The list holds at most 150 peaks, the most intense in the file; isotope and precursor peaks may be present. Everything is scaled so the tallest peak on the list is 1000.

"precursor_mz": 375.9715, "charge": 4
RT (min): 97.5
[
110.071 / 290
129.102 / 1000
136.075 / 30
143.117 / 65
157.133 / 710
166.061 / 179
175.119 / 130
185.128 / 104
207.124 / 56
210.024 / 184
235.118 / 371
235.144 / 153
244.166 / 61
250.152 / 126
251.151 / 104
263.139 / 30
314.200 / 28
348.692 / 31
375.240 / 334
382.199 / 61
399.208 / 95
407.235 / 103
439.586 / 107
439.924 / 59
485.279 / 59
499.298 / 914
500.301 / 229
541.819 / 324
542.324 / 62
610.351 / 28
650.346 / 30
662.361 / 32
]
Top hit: ALPHIGDGLKPVQR [0.99]
Precursor error: -0.2 ppm
Explained intensity: 62%
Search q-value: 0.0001
From protein: DNA topoisomerase 4 subunit A (parC, Q88DB5)
Protein positions: 37-50
Precursor neutral mass: 1499.857 Da
Fragment ions:
* 175.12 = y1
* 499.30 = y4
* 250.15 = y4++
* 314.20 = y5++
* 485.28 = y9++
* 541.82 = y10++
* 610.35 = y11++
* 407.24 = y11+++
* 439.59 = y12+++
* 185.13 = b2
* 157.13 = a2
* 207.12 = internal-PH-CO
* 235.12 = internal-PH
* 251.15 = internal-HI
* 110.07 = imm(H)
* 439.92 = y12+++ 13C
* 500.30 = y4 13C
* 542.32 = y10++ 13C

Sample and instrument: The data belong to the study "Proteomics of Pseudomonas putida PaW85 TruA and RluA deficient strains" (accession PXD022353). The sample comes from Pseudomonas putida KT2440. Sample conditions: strain: PaW85 (KT2440 isogenic); material: whole cells; genotype: wild type; medium: M9 glucose + casamino acids; time: mid-log phase. The proteins were cleaved with trypsin. Which instrument? LTQ Orbitrap XL.